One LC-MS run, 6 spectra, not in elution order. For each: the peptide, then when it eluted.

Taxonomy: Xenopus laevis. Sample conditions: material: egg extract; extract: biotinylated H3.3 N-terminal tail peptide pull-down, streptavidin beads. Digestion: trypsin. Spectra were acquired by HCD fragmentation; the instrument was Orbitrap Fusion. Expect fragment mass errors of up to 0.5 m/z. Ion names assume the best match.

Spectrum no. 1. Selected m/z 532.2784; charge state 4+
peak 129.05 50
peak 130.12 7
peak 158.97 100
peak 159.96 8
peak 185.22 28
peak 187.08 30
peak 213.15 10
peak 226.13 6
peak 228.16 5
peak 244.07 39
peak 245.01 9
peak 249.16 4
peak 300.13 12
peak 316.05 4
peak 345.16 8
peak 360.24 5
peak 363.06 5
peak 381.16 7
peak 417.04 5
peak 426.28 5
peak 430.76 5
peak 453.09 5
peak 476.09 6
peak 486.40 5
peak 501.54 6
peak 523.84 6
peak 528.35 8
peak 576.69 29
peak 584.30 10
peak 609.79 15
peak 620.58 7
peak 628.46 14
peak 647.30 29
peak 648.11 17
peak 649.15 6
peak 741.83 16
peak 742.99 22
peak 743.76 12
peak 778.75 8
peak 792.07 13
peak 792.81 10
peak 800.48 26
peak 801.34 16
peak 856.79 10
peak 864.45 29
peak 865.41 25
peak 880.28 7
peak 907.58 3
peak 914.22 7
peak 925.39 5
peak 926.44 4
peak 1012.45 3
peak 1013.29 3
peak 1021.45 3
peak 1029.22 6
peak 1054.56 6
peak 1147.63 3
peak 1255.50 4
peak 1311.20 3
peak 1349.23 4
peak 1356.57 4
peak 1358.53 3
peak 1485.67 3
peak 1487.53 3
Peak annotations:
129.05  y1-H2O
158.97  a2
187.08  b2
226.13  y2-H2O
244.07  y2
300.13  b3
576.69  y14+++ or b15-H2O+++
609.79  y15+++
628.46  y10++ or b16+++
647.30  y5-H2O or y16+++
742.99  y12++
800.48  y13++
864.45  y14++ or b15-H2O++
925.39  y7
1255.50  y10
Assignment: SVLVKDTQAMKEMHFHPK, probability 99%
Elution time: 25.9 minutes

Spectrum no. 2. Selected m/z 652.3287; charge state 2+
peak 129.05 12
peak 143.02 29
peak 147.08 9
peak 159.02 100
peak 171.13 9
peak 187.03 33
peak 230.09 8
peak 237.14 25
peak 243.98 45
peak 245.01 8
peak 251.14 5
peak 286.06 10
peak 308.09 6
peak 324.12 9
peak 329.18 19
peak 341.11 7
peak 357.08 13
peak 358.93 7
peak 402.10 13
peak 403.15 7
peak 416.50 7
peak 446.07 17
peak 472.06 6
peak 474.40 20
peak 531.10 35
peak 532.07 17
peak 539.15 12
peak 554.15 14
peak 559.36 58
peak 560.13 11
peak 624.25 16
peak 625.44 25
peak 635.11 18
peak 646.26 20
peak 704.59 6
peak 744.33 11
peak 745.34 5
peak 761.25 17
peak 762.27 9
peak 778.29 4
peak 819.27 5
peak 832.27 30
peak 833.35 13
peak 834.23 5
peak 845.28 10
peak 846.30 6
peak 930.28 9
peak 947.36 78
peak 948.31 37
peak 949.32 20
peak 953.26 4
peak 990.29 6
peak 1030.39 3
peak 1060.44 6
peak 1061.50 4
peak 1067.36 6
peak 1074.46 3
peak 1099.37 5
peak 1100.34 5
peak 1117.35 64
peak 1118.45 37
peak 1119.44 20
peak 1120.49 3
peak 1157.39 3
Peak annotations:
129.05  y1-H2O
147.08  y1
159.02  a2
187.03  b2
243.98  b3
329.18  a4
357.08  b4
402.10  y3
416.50  y7++
472.06  b5
474.40  y8++
531.10  y4 or y9++
559.36  y10++
646.26  y5
761.25  y6
762.27  y6 isotope
832.27  y7
833.35  y7 isotope
930.28  y8-NH3
947.36  y8
948.31  y8 isotope
1030.39  a10
1060.44  y9
1061.50  y9 isotope
1099.37  y10-H2O
1117.35  y10
1118.45  y10 isotope
1157.39  b11
Assignment: SVGIDADDERVK, probability 99%
Elution time: 19.0 minutes

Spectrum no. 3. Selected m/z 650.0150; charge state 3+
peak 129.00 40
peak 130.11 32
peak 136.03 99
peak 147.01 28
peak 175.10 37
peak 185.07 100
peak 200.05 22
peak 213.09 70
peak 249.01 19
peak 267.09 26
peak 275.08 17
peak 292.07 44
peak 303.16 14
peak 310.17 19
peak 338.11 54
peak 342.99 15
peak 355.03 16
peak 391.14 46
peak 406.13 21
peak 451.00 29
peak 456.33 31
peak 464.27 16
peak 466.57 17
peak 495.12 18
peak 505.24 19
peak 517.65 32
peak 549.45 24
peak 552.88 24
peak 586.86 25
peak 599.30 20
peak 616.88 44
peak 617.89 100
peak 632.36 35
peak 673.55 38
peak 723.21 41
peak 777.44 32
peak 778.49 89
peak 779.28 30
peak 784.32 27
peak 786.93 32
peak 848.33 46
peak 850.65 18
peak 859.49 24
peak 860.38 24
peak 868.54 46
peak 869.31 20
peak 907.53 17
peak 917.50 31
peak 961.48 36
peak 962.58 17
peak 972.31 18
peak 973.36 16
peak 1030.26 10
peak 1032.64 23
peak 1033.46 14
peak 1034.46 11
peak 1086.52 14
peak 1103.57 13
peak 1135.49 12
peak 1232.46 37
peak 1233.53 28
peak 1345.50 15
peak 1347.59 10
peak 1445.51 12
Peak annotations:
136.03  imm Y
175.10  y1
185.07  a2
213.09  b2
495.12  y9++
616.88  y11++
673.55  y12++
723.21  y13++
786.93  y14++
859.49  y15-H2O++
860.38  y7
868.54  y15++
917.50  y8
1086.52  y10-NH3
1103.57  y10
1232.46  y11
1233.53  y11 isotope
1345.50  y12
Assignment: LVYQVIEDAGNKGIWSR, probability 99%
Elution time: 71.6 minutes

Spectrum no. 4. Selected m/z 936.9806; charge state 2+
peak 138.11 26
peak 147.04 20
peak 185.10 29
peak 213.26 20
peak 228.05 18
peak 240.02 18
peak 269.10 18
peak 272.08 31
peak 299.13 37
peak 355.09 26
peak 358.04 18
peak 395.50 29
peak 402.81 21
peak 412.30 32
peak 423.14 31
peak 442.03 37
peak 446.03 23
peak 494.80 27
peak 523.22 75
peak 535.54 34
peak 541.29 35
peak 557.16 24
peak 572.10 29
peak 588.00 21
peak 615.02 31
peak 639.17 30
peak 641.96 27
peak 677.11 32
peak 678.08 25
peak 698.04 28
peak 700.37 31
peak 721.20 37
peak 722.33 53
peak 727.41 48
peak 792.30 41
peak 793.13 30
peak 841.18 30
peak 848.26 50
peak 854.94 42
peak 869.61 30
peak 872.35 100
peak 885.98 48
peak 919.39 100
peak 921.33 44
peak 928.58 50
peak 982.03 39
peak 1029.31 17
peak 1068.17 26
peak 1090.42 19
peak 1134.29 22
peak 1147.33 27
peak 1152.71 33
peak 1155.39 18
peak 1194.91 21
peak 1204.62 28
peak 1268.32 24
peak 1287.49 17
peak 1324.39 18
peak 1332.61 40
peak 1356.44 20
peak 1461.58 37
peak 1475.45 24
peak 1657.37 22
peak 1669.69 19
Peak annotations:
185.10  b2
272.08  y2
299.13  b3
412.30  b4
523.22  b5-H2O
541.29  b5
677.11  y5
792.30  y6
1090.42  y9
1204.62  y10
1332.61  y11
1461.58  y12
Assignment: ALNLEQNGIKDYNQPR, probability 99%
Elution time: 37.4 minutes

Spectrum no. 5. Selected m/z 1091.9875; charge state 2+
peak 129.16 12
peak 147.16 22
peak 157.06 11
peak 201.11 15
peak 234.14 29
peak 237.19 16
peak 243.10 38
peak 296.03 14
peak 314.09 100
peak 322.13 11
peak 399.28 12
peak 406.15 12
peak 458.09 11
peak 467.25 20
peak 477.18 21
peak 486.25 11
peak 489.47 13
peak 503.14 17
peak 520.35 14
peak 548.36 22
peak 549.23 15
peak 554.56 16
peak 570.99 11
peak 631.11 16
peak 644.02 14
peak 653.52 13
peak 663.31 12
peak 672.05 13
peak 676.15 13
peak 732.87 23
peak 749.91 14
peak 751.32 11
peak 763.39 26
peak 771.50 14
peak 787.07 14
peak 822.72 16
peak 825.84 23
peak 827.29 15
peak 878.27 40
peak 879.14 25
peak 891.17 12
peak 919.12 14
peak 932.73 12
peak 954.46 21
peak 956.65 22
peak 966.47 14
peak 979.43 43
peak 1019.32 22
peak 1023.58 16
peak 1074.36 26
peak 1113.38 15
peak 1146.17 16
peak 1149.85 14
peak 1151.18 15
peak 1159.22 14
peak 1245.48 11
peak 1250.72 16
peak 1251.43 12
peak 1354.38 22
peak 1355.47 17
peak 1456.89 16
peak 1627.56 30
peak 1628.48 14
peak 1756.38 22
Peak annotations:
129.16  y1-H2O
147.16  y1
234.14  y2
243.10  b2
296.03  b3-H2O
314.09  b3
399.28  a4
406.15  y4
477.18  y5
548.36  y6
676.15  y8
763.39  y9
878.27  y10
879.14  y10 isotope
979.43  y11
1354.38  y14
1355.47  y14 isotope
1627.56  y17
1628.48  y17 isotope
Assignment: LEAIEGDTDMETDSGAAATASK, probability 99%
Elution time: 49.9 minutes

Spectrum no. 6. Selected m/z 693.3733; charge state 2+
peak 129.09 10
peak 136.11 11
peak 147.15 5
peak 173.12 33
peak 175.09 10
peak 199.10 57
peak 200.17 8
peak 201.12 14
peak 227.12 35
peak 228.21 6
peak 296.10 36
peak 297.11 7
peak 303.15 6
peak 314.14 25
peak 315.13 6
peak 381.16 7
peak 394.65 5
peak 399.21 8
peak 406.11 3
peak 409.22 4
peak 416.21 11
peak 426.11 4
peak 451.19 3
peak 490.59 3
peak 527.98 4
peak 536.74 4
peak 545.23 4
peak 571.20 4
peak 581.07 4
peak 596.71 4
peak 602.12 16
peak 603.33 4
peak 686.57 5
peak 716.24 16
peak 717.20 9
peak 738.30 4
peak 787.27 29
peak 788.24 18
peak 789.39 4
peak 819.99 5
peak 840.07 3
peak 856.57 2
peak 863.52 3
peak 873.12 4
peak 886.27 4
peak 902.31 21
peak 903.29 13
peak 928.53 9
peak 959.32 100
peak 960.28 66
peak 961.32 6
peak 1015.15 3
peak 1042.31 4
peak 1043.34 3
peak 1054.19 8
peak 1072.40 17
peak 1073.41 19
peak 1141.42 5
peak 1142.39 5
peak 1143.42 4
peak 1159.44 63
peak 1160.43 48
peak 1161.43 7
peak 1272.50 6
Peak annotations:
175.09  y1
199.10  a2
227.12  b2
296.10  b3-H2O
303.15  y2
314.14  b3
399.21  a4
409.22  b4-H2O
416.21  y3
536.74  y10++
545.23  y4
602.12  y5
716.24  y6
717.20  y6 isotope
787.27  y7
788.24  y7 isotope
902.31  y8
903.29  y8 isotope
959.32  y9
960.28  y9 isotope
1072.40  y10
1141.42  y11-H2O
1159.44  y11
1160.43  y11 isotope
1272.50  y12
Assignment: LLSIGDANGEIQR, probability 99%
Elution time: 54.2 minutes